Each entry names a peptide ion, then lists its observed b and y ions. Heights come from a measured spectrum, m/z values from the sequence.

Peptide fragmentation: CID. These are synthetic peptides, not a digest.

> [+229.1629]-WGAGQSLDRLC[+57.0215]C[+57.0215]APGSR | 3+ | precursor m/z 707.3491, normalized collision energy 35
262.151: I = 0.01 = y2 | 319.172: I = 0.01 = y3 | 416.250: I = 0.29 = b1 | 460.707: I = 0.01 = y8^2+ | 473.271: I = 0.08 = b2 |
487.262: I = 0.10 = y5 | 538.758: I = 0.98 = y9^2+ | 544.308: I = 0.14 = b3 | 596.271: I = 0.03 = y10^2+ | 601.330: I = 0.26 = b4 |
647.293: I = 0.15 = y6 | 652.814: I = 0.08 = y11^2+ | 657.362: I = 0.06 = b10^2+ | 696.330: I = 0.04 = y12^2+ | 729.388: I = 0.13 = b5 |
737.377: I = 0.10 = b11^2+ | 760.359: I = 0.02 = y13^2+ | 788.870: I = 0.10 = y14^2+ | 807.324: I = 0.27 = y7 | 816.420: I = 0.15 = b6 |
817.392: I = 0.37 = b12^2+ | 824.388: I = 0.12 = y15^2+ | 852.899: I = 1.00 = y16^2+ | 901.437: I = 0.03 = b14^2+ | 920.408: I = 0.17 = y8 |
929.504: I = 0.14 = b7 | 929.948: I = 0.12 = b15^2+ | 973.464: I = 0.35 = b16^2+ | 1044.531: I = 0.41 = b8 | 1076.509: I = 0.04 = y9

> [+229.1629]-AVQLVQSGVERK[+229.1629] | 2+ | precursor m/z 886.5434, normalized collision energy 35
301.207: I = 0.57 = b1 | 376.276: I = 0.57 = y1 | 400.276: I = 0.67 = b2 | 452.774: I = 0.05 = y6^2+ | 516.804: I = 0.05 = y7^2+ |
528.334: I = 0.90 = b3 | 532.377: I = 0.76 = y2 | 622.880: I = 0.10 = y9^2+ | 641.418: I = 1.00 = b4 | 661.419: I = 0.17 = y3 |
686.909: I = 0.12 = y10^2+ | 698.909: I = 0.21 = b11^2+ | 736.443: I = 0.21 = y11^2+ | 740.487: I = 0.74 = b5 | 760.488: I = 0.02 = y4 |
817.509: I = 0.48 = y5 | 868.545: I = 0.83 = b6 | 904.541: I = 0.40 = y6 | 955.577: I = 0.17 = b7 | 1012.599: I = 0.14 = b8 |
1032.600: I = 0.76 = y7 | 1111.667: I = 0.14 = b9 | 1131.668: I = 0.76 = y8 | 1240.710: I = 0.45 = b10 | 1244.752: I = 0.60 = y9 |
1372.811: I = 0.62 = y10 | 1396.811: I = 0.40 = b11 | 1471.879: I = 0.45 = y11

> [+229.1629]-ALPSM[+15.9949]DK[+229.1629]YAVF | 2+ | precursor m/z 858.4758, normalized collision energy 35
301.207: I = 0.31 = b1 | 414.291: I = 0.64 = b2 | 428.760: I = 0.02 = y5^2+ | 511.344: I = 0.02 = b3 | 598.376: I = 0.04 = b4 |
609.352: I = 0.07 = b7^2+ | 651.834: I = 0.03 = y9^2+ | 690.883: I = 0.16 = b8^2+ | 708.376: I = 0.06 = y10^2+ | 726.402: I = 0.52 = b9^2+ |
745.412: I = 0.03 = b5 | 775.936: I = 1.00 = b10^2+ | 860.439: I = 0.04 = b6 | 971.540: I = 0.05 = y6 | 1118.575: I = 0.02 = y7 |
1205.607: I = 0.02 = y8 | 1302.660: I = 0.52 = y9 | 1415.744: I = 0.10 = y10

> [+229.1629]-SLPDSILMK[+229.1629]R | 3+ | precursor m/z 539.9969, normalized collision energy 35
175.119: I = 0.04 = y1 | 317.202: I = 0.05 = b1 | 388.754: I = 0.01 = y4^2+ | 430.286: I = 0.10 = b2 | 445.296: I = 0.01 = y5^2+ |
488.812: I = 1.00 = y6^2+ | 527.339: I = 0.03 = b3 | 532.377: I = 0.01 = y2 | 594.852: I = 0.12 = y8^2+ | 642.366: I = 0.61 = b4 |
651.394: I = 0.06 = y9^2+ | 663.417: I = 0.03 = y3 | 722.436: I = 0.21 = b9^2+ | 729.398: I = 0.10 = b5 | 776.501: I = 0.02 = y4 |
842.482: I = 0.05 = b6 | 955.566: I = 0.01 = b7

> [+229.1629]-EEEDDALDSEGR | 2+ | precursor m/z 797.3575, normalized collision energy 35
232.140: I = 0.07 = y2 | 359.213: I = 0.09 = b1 | 361.183: I = 0.01 = y3 | 448.215: I = 0.68 = y4 | 488.255: I = 0.13 = b2 |
489.212: I = 0.02 = y9^2+ | 563.242: I = 0.06 = y5 | 617.298: I = 0.13 = b3 | 618.255: I = 0.03 = y11^2+ | 676.326: I = 0.03 = y6 |
732.325: I = 0.61 = b4 | 747.363: I = 0.85 = y7 | 847.352: I = 1.00 = b5 | 862.390: I = 0.48 = y8 | 918.389: I = 0.22 = b6 |
977.417: I = 0.09 = y9 | 1031.473: I = 0.18 = b7 | 1106.460: I = 0.10 = y10 | 1146.500: I = 0.88 = b8 | 1233.532: I = 0.04 = b9 |
1235.502: I = 0.07 = y11 | 1362.575: I = 0.16 = b10 | 1419.596: I = 0.06 = b11

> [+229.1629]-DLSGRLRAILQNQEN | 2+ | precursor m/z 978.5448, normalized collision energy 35
345.197: I = 0.18 = b1 | 458.281: I = 0.05 = b2 | 545.313: I = 0.03 = b3 | 602.335: I = 0.03 = b4 | 606.375: I = 0.02 = b9^2+ |
662.917: I = 0.03 = b10^2+ | 706.392: I = 0.03 = y12^2+ | 726.946: I = 0.11 = b11^2+ | 745.348: I = 0.03 = y6 | 749.908: I = 0.10 = y13^2+ |
758.436: I = 0.10 = b5 | 783.968: I = 0.19 = b12^2+ | 806.450: I = 0.79 = y14^2+ | 847.997: I = 0.24 = b13^2+ | 871.520: I = 0.06 = b6 |
912.518: I = 1.00 = b14^2+ | 929.469: I = 0.03 = y8 | 1027.621: I = 0.08 = b7 | 1085.570: I = 0.05 = y9 | 1098.658: I = 0.03 = b8 |
1198.654: I = 0.05 = y10 | 1211.742: I = 0.03 = b9 | 1324.826: I = 0.03 = b10 | 1498.808: I = 0.02 = y13 | 1611.893: I = 0.05 = y14